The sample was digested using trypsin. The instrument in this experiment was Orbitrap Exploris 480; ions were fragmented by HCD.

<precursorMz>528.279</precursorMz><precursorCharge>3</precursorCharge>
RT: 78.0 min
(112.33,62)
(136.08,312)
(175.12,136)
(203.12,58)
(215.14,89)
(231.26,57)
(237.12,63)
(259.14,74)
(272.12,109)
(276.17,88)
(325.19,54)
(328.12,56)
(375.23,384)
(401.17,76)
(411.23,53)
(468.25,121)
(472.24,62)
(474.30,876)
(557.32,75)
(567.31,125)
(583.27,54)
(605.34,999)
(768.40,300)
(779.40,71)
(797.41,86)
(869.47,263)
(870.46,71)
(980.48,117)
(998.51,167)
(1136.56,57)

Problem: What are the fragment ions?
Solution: y1 at 175.12, y2 at 276.17, y3 at 375.23, y4 at 474.30, y5 at 605.34, y6 at 768.40, y8 at 998.51, b2 at 215.14, y2-NH3 at 259.14, y8-H2O at 980.48, b5-H2O at 468.25, b6-H2O at 567.31, internal-VDG at 272.12, imm. Y at 136.08

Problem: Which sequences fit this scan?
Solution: {"LTVDGVETYMVVTR": "99%"}